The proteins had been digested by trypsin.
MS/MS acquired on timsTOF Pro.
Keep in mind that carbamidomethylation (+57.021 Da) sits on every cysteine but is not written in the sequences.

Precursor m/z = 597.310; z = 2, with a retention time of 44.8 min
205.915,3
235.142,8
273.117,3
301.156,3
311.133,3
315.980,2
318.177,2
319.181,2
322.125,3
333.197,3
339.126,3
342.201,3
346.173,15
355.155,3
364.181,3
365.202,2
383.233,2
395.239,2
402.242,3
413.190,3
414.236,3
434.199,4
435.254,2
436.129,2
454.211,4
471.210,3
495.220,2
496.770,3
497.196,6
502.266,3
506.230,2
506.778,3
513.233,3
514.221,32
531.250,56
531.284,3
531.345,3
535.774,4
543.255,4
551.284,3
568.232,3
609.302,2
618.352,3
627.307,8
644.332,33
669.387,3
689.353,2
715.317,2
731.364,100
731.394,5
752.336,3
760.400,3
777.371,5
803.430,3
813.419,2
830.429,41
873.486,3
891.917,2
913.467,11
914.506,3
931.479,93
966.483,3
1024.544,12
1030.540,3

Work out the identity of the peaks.
434.199,y4
531.250,y5
644.332,y6
731.364,y7
830.429,y8
931.479,y9
1030.540,y10
364.181,b3
273.117,y2-NH3
513.233,y5-H2O
514.221,y5-NH3
627.307,y6-NH3
913.467,y9-H2O
506.778,y10-H2O++
346.173,b3-H2O
235.142,a2

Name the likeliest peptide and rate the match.
YVTVSLPGSDR
Assignment confidence: 0.99
Not ruled out: none close